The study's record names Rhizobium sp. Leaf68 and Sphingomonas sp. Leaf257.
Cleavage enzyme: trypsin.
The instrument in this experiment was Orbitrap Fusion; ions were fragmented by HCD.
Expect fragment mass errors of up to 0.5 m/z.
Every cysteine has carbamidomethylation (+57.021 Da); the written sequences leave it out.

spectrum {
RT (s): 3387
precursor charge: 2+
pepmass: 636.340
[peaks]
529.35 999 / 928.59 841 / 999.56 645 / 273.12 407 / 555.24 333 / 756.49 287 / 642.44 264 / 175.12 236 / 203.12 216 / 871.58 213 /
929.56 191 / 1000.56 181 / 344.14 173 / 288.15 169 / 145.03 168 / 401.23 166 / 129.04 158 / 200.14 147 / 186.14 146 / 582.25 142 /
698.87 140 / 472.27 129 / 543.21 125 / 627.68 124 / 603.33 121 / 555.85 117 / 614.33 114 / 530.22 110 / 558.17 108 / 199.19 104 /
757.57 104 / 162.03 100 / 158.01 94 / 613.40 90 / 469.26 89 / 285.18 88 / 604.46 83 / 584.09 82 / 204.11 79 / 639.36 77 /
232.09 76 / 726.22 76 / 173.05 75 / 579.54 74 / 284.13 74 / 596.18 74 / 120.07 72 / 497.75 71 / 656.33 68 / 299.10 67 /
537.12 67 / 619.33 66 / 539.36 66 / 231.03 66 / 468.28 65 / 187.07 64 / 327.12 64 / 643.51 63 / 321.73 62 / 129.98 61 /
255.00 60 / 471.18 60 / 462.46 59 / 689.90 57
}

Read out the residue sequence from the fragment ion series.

For the precursor at m/z 636.340 in charge state 2+, the neutral mass is 1270.665 Da.

y-ion series, C-terminus onward, starting at 19.018 (water plus a proton):
y1 175.12: +156.10 = R
y2 288.15: +113.03 = L/I
y4 472.27: +184.12 = a gap consistent with A + L/I, or P + S
y5 529.35: +57.08 = G
y6 642.44: +113.09 = L/I
y7 756.49: +114.05 = N
y8 871.58: +115.09 = D
y9 928.59: +57.01 = G
y10 999.56: +70.97 = A
Difference between MH+ and the last y ion: 272.11 = residues not identified by this step

Start at 1.007 (a proton) and follow the b series from the N-terminus:
b2 145.03: +144.02 = a gap consistent with G + S
b3 273.12: +128.09 = K/Q
b4 344.14: +71.02 = A

Sequence with mass gaps: <gap 144.02>(K/Q)AGDNLG<gap 184.12>LR. Leu and Ile weigh the same, so both are written L.

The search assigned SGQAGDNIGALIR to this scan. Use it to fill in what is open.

- SG: calculated 144.053, observed 144.02
- AL: calculated 184.121, observed 184.12
The peptide's calculated mass is 1270.663 Da.

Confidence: very strong
Identified fragments: {"b2": 145.03, "y1-NH3": 158.01, "y1": 175.12, "b3-H2O": 255.00, "b3": 273.12, "y2": 288.15, "y6^2": 321.73, "b4-NH3": 327.12, "b4": 344.14, "b5 or y3": 401.23, "y4": 472.27, "y5": 529.35, "y5 isotope": 530.22, "y11-H2O^2": 555.24, "y6": 642.44, "y6 isotope": 643.51, "b8-NH3": 726.22, "y7": 756.49, "y7 isotope": 757.57, "y8": 871.58, "y9": 928.59, "y9 isotope": 929.56, "y10": 999.56, "y10 isotope": 1000.56}